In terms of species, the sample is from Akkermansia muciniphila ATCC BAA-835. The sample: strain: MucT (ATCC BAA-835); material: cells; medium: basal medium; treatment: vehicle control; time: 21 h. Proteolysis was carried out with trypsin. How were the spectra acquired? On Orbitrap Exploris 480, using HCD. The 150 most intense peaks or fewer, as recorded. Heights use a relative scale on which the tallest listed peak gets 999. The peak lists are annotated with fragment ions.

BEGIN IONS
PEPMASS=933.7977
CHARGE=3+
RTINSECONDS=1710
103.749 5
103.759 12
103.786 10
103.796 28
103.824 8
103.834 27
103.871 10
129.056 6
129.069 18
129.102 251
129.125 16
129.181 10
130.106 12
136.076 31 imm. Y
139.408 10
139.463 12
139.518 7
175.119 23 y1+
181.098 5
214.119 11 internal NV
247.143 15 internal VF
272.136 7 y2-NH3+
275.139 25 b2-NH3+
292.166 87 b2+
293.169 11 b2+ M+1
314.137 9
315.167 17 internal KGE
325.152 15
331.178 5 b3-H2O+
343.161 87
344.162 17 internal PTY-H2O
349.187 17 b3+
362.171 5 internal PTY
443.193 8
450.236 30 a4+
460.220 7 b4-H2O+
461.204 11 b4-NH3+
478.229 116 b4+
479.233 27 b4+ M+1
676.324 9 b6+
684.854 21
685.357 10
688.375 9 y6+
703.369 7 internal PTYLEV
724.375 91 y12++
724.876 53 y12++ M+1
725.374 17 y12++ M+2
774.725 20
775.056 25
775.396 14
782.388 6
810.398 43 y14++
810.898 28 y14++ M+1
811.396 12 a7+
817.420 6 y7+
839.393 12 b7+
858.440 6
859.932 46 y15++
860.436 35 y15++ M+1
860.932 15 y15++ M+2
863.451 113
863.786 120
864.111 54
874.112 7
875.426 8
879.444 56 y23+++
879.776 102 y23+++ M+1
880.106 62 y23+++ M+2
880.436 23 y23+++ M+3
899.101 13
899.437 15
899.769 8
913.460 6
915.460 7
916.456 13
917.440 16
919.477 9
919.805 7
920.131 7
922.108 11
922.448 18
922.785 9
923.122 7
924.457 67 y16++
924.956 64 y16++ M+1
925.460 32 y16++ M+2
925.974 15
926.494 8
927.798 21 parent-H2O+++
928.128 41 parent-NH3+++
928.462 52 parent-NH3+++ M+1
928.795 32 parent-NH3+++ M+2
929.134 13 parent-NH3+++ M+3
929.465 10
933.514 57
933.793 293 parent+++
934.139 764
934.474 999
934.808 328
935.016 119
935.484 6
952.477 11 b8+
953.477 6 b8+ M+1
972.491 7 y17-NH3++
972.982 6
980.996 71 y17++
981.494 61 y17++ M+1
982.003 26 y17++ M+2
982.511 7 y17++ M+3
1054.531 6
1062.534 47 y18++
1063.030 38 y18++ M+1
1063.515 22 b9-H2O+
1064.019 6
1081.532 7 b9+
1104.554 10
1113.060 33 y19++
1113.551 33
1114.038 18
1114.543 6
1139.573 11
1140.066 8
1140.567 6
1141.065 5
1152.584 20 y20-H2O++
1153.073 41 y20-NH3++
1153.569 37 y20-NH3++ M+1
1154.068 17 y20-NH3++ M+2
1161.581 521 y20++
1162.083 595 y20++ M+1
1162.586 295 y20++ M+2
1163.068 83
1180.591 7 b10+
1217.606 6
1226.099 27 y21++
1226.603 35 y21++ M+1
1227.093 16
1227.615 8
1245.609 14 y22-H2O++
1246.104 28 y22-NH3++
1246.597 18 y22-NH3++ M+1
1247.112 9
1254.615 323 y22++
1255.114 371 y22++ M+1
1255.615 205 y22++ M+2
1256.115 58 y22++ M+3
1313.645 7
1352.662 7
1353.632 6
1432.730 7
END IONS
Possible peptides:
- YKGEPTYLEVGDNNVFRENATINR - 99%
Elemental formula: C122H187N35O41; Theoretical neutral mass: 2798.3624 Da; Precursor error: +3.2 ppm; Intensity explained: 56%; Cleavages seen: 14 of 23; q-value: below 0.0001; Protein match: Acyl-[acyl-carrier-protein]--UDP-N-acetylglucosamine O-acyltransferase (lpxA, B2ULY0); Order taken from the database: G11-D12, N13-R17, N19-N23